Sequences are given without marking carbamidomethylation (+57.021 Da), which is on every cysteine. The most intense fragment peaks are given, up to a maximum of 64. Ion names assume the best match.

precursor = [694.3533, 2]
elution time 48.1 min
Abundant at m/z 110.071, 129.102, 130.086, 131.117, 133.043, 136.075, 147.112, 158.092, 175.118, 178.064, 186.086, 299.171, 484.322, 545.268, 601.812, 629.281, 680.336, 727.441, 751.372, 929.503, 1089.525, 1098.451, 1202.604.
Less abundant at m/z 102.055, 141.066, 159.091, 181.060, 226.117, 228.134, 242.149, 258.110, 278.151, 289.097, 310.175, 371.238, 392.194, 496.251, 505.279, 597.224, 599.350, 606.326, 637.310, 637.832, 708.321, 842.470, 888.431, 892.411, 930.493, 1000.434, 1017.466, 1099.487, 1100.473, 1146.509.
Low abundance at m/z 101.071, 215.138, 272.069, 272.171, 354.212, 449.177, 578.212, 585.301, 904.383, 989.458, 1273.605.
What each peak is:
  175.118 y1
  371.238 y3
  484.322 y4
  599.350 y5
  727.441 y6
  842.470 y7
  929.503 y8
  1089.525 y9
  545.268 y9^2
  1202.604 y10
  601.812 y10^2
  186.086 b2
  299.171 b3
  904.383 b8
  1017.466 b9
  354.212 y3-NH3
  1000.434 b9-NH3
  158.092 a2
  133.043 immonium C(cam)
Possible sequences:
1. NALCSDKDLPVR - 99%
Mass error: -0.4 ppm
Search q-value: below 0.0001
Species: Mytilus edulis
Precursor neutral mass: 1386.692 Da

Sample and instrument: The sample analysed here came from Mytilus edulis. Sample conditions: material: digestive gland mitochondria; extract: phosphoprotein enrichment; treatment: normoxic control. Protease: trypsin. Which instrument? Q Exactive.